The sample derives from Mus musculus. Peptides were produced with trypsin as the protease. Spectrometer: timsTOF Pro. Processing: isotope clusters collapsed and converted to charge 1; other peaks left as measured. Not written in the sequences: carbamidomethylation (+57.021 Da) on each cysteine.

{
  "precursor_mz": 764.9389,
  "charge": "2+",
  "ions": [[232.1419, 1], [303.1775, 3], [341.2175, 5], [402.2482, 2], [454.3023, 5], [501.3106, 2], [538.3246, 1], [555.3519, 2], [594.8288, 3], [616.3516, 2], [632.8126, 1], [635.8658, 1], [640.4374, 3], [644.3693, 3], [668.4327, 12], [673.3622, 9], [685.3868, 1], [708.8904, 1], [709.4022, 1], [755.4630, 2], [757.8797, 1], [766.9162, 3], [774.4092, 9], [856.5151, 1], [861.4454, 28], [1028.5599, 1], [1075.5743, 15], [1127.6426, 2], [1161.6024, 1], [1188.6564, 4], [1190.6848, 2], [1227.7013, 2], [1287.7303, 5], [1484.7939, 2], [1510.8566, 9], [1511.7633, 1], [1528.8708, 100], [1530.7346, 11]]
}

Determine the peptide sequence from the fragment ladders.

The precursor ion (m/z 764.9389, charge 2+) has a neutral mass of 1527.863 Da.

y series from the C-terminal end, starting value H2O + H+ (19.018):
y2 232.1419: +213.1241 = a gap consistent with G + R, or N + V
y3 303.1775: +71.0356 = A
y4 402.2482: +99.0707 = V
y5 501.3106: +99.0624 = V
y6 616.3516: +115.0410 = D
y7 673.3622: +57.0106 = G
y8 774.4092: +101.0470 = T
y9 861.4454: +87.0362 = S
y? 1075.5743: +214.1289 = a gap consistent with L/I + T
y? 1188.6564: +113.0821 = L/I
y? 1287.7303: +99.0739 = V
Subtracting the last y ion from MH+: 241.14 = a gap consistent with L/I + Q

The b series goes from the N-terminus, and its starting value is a proton (1.007):
b? 341.2175: +340.2102 = residues not identified by this step
b? 454.3023: +113.0848 = L/I
b? 668.4327: +214.1304 = a gap consistent with L/I + T
b? 755.4630: +87.0303 = S
b? 856.5151: +101.0521 = T
b? 1028.5599: +172.0448 = a gap consistent with D + G
b? 1127.6426: +99.0827 = V

Together the steps give {241.14}VL{214.1304}STGDVVA{213.1241}, with each open stretch written as its mass. L stands for leucine or isoleucine, which have the same mass.

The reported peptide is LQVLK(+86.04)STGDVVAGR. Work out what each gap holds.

241.14 = LQ (calculated 241.143)
214.1304 = K(+86.04) (calculated 214.132)
213.1241 = GR (calculated 213.123)
Its calculated mass is 1527.862 Da, and the precursor gives 1527.863.

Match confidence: strong, 90%
Peaks accounted for:
232.1419 → y2
303.1775 → y3
341.2175 → b3
402.2482 → y4
454.3023 → b4
501.3106 → y5
555.3519 → internal QVLK(+86.04)
594.8288 → y11 2+
616.3516 → y6
640.4374 → a5
644.3693 → y12 2+
668.4327 → b5
673.3622 → y7
755.4630 → b6
774.4092 → y8
856.5151 → b7
861.4454 → y9
1028.5599 → b9
1075.5743 → y10
1127.6426 → b10
1188.6564 → y11
1287.7303 → y12
1528.8708 → p